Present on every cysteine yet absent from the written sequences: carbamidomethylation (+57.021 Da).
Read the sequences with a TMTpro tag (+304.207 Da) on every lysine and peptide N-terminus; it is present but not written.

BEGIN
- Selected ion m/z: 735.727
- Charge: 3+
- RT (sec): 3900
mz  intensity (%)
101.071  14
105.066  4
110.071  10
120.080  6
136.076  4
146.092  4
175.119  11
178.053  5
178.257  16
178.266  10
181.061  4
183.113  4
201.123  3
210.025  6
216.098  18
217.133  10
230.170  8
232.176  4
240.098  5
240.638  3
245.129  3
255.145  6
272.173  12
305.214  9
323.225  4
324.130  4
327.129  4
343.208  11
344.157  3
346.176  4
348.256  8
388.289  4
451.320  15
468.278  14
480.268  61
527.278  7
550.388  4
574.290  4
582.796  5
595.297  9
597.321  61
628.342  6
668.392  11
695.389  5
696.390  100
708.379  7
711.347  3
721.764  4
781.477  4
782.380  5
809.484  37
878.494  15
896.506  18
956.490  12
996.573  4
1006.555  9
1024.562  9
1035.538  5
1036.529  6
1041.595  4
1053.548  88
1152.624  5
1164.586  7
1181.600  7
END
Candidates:
1. YEVLSQQPFTLDHAPR, 0.99
PTMs: only the fixed ones | Formula: C94[13C]7H154N24[15N]2O29 | Bonds covered: 13 of 15 | Taxon: Mus musculus
Peak assignments:
  101.071 imm Q
  110.071 imm H
  120.080 imm F
  136.076 imm Y
  175.119 y1
  183.113 internal LS-H2O
  201.123 internal LS
  216.098 internal SQ
  217.133 internal PF-CO
  240.638 y4^2+
  245.129 internal PF
  255.145 y2-NH3
  272.173 y2
  305.214 whole tag
  324.130 internal DHA
  343.208 y3
  344.157 internal SQQ
  346.176 y6-NH3^2+
  468.278 b1
  480.268 y4
  527.278 y9^2+
  574.290 internal PFTLD
  582.796 y10-NH3^2+
  595.297 y5
  597.321 b2
  668.392 a3
  696.390 b3
  708.379 y6
  711.347 internal PFTLDH
  878.494 b5-H2O
  896.506 b5
  956.490 y8
  996.573 a6
  1006.555 b6-H2O
  1024.562 b6
  1035.538 y9-H2O
  1036.529 y9-NH3
  1053.548 y9
  1152.624 b7
  1164.586 y10-NH3
  1181.600 y10

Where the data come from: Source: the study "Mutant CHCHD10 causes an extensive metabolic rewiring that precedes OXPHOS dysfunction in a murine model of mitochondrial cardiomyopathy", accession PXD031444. Sample species: Mus musculus. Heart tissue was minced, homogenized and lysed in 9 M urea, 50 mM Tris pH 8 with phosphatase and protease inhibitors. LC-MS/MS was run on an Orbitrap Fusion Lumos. Enzymatic digestion was performed using trypsin. Spectra from Orbitrap Fusion Lumos, fragmentation method HCD.